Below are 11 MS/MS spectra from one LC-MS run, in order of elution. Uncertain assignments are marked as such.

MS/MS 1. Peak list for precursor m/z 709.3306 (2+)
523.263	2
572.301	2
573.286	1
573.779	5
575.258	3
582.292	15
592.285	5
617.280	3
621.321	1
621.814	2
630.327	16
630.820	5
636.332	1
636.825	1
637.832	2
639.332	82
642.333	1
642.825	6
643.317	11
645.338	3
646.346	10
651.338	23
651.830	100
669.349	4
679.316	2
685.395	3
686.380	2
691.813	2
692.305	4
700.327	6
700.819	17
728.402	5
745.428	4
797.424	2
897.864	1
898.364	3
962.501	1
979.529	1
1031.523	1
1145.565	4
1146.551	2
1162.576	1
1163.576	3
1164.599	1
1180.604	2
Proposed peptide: [+229.1629]-NNNRSFS[+79.9663]NR, probability 45% / [+229.1629]-NNNRS[+79.9663]FSNR, probability 45%
Fragment ions (best match): {"572.301": "b3", "728.402": "b4", "962.501": "b6", "592.285": "y5-H3PO4", "797.424": "b5-H2O", "1031.523": "b7-H3PO4", "1145.565": "b8-H3PO4", "573.286": "b8-H3PO4^2", "700.327": "parent-H2O^2", "700.819": "parent-NH3^2"}

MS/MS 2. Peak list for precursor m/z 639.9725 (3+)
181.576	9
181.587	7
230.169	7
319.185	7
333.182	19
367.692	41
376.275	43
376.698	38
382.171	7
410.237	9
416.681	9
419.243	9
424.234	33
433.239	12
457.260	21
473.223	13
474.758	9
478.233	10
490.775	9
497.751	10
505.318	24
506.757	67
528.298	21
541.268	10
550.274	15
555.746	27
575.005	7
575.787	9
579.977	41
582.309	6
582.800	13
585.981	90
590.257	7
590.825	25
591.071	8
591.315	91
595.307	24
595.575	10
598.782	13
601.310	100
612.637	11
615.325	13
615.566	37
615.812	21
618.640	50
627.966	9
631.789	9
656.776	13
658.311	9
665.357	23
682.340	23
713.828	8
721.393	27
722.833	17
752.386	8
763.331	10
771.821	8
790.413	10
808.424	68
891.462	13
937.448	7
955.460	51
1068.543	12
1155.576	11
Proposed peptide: [+229.1629]-S[+79.9663]ASAHSIM[+15.9949]SDTEK[+229.1629], probability 60% / [+229.1629]-SAS[+79.9663]AHSIM[+15.9949]SDTEK[+229.1629], probability 40%
Fragment ions (best match): {"376.275": "y1", "505.318": "y2", "721.393": "y4", "808.424": "y5", "955.460": "y6", "478.233": "y6^2", "1068.543": "y7", "1155.576": "y8", "682.340": "y10^2", "763.331": "b5", "382.171": "b5^2", "555.746": "b8^2", "656.776": "b10^2", "771.821": "b12^2", "790.413": "y5-H2O", "891.462": "y6-CH4SO", "937.448": "y6-H2O", "457.260": "b3-H3PO4", "528.298": "b4-H3PO4", "665.357": "b5-H3PO4", "333.182": "b5-H3PO4^2", "752.386": "b6-H3PO4", "376.698": "b6-H3PO4^2", "416.681": "b6-H2O^2", "433.239": "b7-H3PO4^2", "473.223": "b7-H2O^2", "506.757": "b8-H3PO4^2", "550.274": "b9-H3PO4^2", "590.257": "b9-H2O^2", "658.311": "b11-H3PO4^2", "722.833": "b12-H3PO4^2", "618.640": "parent-CH4SO^3", "230.169": "whole tag"}

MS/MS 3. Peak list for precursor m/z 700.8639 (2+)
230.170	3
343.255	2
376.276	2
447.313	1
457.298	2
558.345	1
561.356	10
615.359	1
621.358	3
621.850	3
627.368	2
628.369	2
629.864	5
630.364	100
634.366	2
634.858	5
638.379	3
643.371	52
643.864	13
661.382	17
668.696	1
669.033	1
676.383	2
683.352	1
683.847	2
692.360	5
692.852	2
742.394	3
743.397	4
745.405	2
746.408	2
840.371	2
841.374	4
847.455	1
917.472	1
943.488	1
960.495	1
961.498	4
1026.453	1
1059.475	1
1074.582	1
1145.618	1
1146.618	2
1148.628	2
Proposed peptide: [+229.1629]-INTS[+79.9663]DNAK[+229.1629], probability 90%
Calculated mass: 1399.7114 Da; Mass error: +1.3 ppm
Fragment ions: {"376.276": "y1", "447.313": "y2", "561.356": "y3", "676.383": "y4", "343.255": "b1", "457.298": "b2", "558.345": "b3", "840.371": "b5", "745.405": "y5-H3PO4", "960.495": "y7-H3PO4", "627.368": "b4-H3PO4", "742.394": "b5-H3PO4", "230.170": "whole tag"}

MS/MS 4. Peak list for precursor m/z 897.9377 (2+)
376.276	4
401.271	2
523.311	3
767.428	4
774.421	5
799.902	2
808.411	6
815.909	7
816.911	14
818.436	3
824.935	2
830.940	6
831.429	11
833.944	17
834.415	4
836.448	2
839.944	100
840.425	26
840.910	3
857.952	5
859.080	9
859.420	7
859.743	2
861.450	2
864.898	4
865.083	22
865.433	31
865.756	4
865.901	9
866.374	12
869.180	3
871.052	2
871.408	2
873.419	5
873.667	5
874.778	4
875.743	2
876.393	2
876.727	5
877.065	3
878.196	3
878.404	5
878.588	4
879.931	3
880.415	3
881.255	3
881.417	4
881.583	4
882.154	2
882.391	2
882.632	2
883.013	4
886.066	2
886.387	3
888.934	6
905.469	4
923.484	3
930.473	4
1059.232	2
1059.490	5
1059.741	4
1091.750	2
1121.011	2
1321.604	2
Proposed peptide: [+229.1629]-ESNTLSS[+79.9663]YNNK[+229.1629], probability 90%
Calculated mass: 1793.8603 Da; Mass error: +0.3 ppm
Fragment ions: {"376.276": "y1", "767.428": "y4", "774.421": "b5", "861.450": "b6", "836.448": "y5-H3PO4", "923.484": "y6-H3PO4", "930.473": "b7-H3PO4", "1321.604": "b10-H3PO4", "888.934": "parent-H2O^2"}

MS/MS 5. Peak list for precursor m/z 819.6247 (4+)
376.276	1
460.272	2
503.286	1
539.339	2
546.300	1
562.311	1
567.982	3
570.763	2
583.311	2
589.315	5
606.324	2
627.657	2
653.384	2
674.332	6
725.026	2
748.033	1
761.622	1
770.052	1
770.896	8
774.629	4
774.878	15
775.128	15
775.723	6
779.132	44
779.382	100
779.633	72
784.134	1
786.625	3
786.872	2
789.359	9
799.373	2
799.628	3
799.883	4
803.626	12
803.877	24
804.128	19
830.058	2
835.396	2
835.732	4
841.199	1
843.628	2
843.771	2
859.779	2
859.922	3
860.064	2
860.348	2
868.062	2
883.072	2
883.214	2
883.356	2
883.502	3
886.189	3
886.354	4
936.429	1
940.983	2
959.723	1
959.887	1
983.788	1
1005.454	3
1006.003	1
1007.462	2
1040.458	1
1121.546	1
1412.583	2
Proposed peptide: [+229.1629]-SQNDDFS[+79.9663]YEDEEEM[+15.9949]NRNNK[+229.1629]K[+229.1629], probability 90%
Calculated mass: 3274.4694 Da; Mass error: +0.1 ppm
Fragment ions: {"376.276": "y1", "460.272": "y7^3", "503.286": "y8^3", "546.300": "y9^3", "589.315": "y10^3", "940.983": "y11^2", "627.657": "y11^3", "725.026": "y13^3", "868.062": "y16^3", "674.332": "b4", "789.359": "b5", "936.429": "b6", "1121.546": "y14-H3PO4^2", "1005.454": "b7-H3PO4", "1412.583": "b10-H3PO4", "803.626": "parent-CH4SO^4", "803.877": "parent-CH4SO^4 13C", "804.128": "parent-CH4SO^4 13C2"}

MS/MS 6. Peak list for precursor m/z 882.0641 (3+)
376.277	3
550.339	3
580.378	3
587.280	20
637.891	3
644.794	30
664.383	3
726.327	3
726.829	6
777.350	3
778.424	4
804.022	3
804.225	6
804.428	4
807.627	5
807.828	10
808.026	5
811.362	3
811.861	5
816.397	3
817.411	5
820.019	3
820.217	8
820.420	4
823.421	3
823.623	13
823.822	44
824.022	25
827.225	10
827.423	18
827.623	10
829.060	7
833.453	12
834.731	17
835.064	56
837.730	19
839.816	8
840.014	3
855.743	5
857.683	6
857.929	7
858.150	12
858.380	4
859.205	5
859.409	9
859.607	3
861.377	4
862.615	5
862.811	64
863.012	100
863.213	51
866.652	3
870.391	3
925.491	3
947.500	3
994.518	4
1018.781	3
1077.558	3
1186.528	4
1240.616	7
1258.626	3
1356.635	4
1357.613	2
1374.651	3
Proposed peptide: [+229.1629]-SNRPNEMDDYTS[+79.9663]FNNSSK[+229.1629], probability 75% / [+229.1629]-SNRPNEMDDYT[+79.9663]SFNNSSK[+229.1629], probability 10%
Fragment ions (best match): {"376.277": "y1", "550.339": "y3", "664.383": "y4", "778.424": "y5", "925.491": "y6", "587.280": "b8^2", "644.794": "b9^2", "726.327": "b10^2", "994.518": "y7-H3PO4", "1258.626": "y9-H3PO4", "811.362": "b12-H3PO4^2", "811.861": "b12-H3PO4^2 13C"}

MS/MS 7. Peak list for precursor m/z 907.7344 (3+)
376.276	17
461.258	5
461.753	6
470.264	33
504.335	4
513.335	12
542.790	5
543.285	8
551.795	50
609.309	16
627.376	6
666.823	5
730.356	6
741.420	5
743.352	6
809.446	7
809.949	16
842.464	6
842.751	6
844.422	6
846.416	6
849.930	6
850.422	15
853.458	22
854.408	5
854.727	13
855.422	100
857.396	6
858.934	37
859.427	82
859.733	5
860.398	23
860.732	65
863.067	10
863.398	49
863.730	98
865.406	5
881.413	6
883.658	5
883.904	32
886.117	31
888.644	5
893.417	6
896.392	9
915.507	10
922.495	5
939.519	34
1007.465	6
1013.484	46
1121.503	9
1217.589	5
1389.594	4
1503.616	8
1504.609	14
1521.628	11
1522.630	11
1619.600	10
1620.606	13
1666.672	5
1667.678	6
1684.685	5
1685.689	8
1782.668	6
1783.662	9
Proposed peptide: [+229.1629]-YSSYYNNTS[+79.9663]DDYPTNNHK[+229.1629], probability 70% / [+229.1629]-YSSYYNNT[+79.9663]SDDYPTNNHK[+229.1629], probability 30%
Fragment ions (best match): {"376.276": "y1", "513.335": "y2", "627.376": "y3", "741.420": "y4", "842.464": "y5", "939.519": "y6", "470.264": "y6^2", "551.795": "y7^2", "609.309": "y8^2", "666.823": "y9^2", "730.356": "b4", "893.417": "b5", "1007.465": "b6", "1121.503": "b7", "1619.600": "b11", "1782.668": "b12", "922.495": "y6-NH3", "461.258": "y6-H2O^2", "461.753": "y6-NH3^2", "542.790": "y7-H2O^2", "543.285": "y7-NH3^2", "1521.628": "b11-H3PO4", "1684.685": "b12-H3PO4", "1522.630": "b11-H3PO4 13C", "1620.606": "b11 13C", "1685.689": "b12-H3PO4 13C", "1783.662": "b12 13C"}

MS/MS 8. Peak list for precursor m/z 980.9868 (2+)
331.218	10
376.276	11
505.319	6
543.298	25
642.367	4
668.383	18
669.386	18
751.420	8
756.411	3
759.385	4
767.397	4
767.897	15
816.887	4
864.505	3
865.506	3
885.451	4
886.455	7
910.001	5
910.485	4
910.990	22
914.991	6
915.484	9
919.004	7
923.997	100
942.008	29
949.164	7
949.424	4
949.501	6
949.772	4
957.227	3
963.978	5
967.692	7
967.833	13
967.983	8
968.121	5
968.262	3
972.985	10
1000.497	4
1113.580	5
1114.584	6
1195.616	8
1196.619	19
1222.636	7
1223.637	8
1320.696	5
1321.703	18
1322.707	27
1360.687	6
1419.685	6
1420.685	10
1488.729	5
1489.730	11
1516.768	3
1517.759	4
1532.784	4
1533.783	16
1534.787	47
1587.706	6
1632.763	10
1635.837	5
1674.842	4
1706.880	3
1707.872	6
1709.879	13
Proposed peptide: [+229.1629]-TPDVNENIT[+79.9663]YEK[+229.1629], probability 99%
Calculated mass: 1959.9596 Da; Mass error: -0.3 ppm
Fragment ions: {"376.276": "y1", "505.319": "y2", "668.383": "y3", "331.218": "b1", "543.298": "b3", "642.367": "b4", "756.411": "b5", "885.451": "b6", "751.420": "y4-H3PO4", "864.505": "y5-H3PO4", "1320.696": "y9-H3PO4", "1532.784": "y11-H3PO4", "1195.616": "b9-H3PO4", "865.506": "y5-H3PO4 13C"}

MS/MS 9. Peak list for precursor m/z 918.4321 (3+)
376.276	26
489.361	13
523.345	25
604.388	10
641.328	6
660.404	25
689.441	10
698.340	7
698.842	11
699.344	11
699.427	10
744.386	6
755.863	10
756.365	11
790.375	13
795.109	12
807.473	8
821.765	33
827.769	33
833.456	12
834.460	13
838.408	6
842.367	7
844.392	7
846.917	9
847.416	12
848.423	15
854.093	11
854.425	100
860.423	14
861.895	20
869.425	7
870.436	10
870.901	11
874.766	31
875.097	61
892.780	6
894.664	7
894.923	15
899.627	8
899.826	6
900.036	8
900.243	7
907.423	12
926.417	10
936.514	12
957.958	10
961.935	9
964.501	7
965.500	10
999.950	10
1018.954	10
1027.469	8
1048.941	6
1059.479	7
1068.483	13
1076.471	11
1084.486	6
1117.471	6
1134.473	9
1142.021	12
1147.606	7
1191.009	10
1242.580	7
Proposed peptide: [+229.1629]-DIIQHNTNDDNS[+79.9663]LMNDDIK[+229.1629], probability 85% / something unlisted, probability 15%
Calculated mass: 2752.2781 Da; Mass error: -1.3 ppm
Fragment ions: {"376.276": "y1", "489.361": "y2", "604.388": "y3", "833.456": "y5", "964.501": "y6", "699.427": "b4", "698.340": "b10^2", "1147.606": "b8-H2O", "698.842": "b10^2 13C", "699.344": "b10^2 13C2", "834.460": "y5 13C"}

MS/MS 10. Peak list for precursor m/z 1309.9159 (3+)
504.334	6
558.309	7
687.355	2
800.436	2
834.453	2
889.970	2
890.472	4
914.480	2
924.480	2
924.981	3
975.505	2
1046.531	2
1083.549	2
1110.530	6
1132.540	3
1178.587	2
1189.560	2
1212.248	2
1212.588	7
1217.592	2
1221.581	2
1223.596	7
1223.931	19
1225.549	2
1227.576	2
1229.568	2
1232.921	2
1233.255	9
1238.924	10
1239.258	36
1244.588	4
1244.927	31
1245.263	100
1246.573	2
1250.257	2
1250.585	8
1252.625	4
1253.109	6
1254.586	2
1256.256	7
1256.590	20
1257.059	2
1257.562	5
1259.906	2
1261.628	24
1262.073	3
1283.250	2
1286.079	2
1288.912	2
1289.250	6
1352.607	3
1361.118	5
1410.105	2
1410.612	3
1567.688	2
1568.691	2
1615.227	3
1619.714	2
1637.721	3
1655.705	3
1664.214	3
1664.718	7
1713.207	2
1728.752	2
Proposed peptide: [+229.1629]-NVDEINTYEK[+229.1629]NS[+79.9663]TFS[+79.9663]NNNDM[+15.9949]ETNDQK[+229.1629], probability 60% / [+229.1629]-NVDEINTYEK[+229.1629]NS[+79.9663]T[+79.9663]FSNNNDM[+15.9949]ETNDQK[+229.1629], probability 25% / something unlisted, probability 15%
Fragment ions (best match): {"504.334": "y2", "834.453": "y5", "1110.530": "y7", "1225.549": "y8", "1567.688": "y11", "558.309": "b3", "687.355": "b4", "800.436": "b5", "914.480": "b6", "1178.587": "b8", "889.970": "b11^2", "1046.531": "y7-CH4SO", "1262.073": "y17-H3PO4^2", "924.480": "b12-H3PO4^2", "890.472": "b11^2 13C", "924.981": "b12-H3PO4^2 13C", "1568.691": "y11 13C"}

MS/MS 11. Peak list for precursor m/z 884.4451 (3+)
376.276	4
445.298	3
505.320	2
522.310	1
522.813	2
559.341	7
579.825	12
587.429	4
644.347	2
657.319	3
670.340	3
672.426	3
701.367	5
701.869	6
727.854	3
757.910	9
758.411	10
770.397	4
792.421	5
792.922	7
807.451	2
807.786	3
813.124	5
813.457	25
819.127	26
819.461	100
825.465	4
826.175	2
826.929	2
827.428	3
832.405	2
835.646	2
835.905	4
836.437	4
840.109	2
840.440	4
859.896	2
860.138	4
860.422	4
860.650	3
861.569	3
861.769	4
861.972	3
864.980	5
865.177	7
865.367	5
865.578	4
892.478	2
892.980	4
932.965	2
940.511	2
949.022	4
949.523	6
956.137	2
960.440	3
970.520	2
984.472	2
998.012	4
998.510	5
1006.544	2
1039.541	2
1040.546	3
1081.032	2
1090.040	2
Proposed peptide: [+229.1629]-K[+229.1629]PETEDENIS[+79.9663]SLINS[+79.9663]K[+229.1629], probability 98%
Calculated mass: 2650.3112 Da; Mass error: +0.8 ppm
Fragment ions: {"376.276": "y1", "657.319": "y3", "770.397": "y4", "970.520": "y6", "587.429": "b1", "522.310": "b5^2", "579.825": "b6^2", "644.347": "b7^2", "701.367": "b8^2", "757.910": "b9^2", "998.012": "b13^2", "445.298": "y2-H3PO4", "559.341": "y3-H3PO4", "672.426": "y4-H3PO4", "1039.541": "y7-H3PO4", "792.421": "b10-H3PO4^2", "832.405": "b10-H2O^2", "892.478": "b12-H3PO4^2", "949.022": "b13-H3PO4^2", "522.813": "b5^2 13C", "701.869": "b8^2 13C", "758.411": "b9^2 13C", "792.922": "b10-H3PO4^2 13C", "892.980": "b12-H3PO4^2 13C", "949.523": "b13-H3PO4^2 13C", "998.510": "b13^2 13C"}

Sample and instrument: The sample is from Plasmodium falciparum 3D7. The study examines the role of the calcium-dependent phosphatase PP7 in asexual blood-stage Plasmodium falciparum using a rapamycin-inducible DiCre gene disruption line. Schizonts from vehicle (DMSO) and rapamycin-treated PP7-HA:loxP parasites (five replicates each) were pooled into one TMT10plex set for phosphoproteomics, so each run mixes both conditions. Recorded for this sample: strain: 3D7 DiCre PP7-HA:loxP; material: schizonts (saponin-lysed parasite pellet); medium: RPMI 1640 with Albumax II in human erythrocytes; extract: SMOAC phosphopeptide enrichment, basic reversed-phase fractionation; tmt channels: vehicle (DMSO) vs rapamycin-induced PP7 disruption, 5 each; fraction: fraction 4. Cleaved with trypsin. Note that the data were acquired on Orbitrap Eclipse with CID fragmentation.